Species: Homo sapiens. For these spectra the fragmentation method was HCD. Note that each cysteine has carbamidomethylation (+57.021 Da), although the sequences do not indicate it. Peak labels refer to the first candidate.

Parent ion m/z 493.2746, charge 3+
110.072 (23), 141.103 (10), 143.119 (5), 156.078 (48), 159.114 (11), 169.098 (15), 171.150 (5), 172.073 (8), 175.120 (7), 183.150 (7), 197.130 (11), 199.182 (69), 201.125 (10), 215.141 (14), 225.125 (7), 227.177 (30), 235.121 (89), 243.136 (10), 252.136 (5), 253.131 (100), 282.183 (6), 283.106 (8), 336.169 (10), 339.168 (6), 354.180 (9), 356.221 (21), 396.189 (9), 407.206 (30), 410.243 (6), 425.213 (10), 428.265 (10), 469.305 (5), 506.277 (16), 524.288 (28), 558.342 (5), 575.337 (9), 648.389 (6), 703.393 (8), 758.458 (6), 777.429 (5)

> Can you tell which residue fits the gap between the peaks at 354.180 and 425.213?
The two peaks differ by 71.033; this matches alanine (A), residue mass 71.037.

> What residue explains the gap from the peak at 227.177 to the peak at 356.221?
Difference 129.044, in line with glutamate (E) (residue mass 129.043).

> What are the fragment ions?
- 110.072: H immonium
- 156.078: y_1
- 172.073: internal-NG
- 199.182: a_2
- 215.141: internal-IE-CO
- 225.125: internal-IE-H2O
- 227.177: b_2
- 235.121: y_2-H2O
- 243.136: internal-IE
- 253.131: y_2
- 336.169: y_3-H2O
- 354.180: y_3
- 356.221: b_3
- 407.206: y_4-H2O
- 425.213: y_4
- 469.305: b_4
- 506.277: y_5-H2O
- 524.288: y_5

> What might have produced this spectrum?
IIEINGQSVVATPH
Estimated confidence: very high, 99%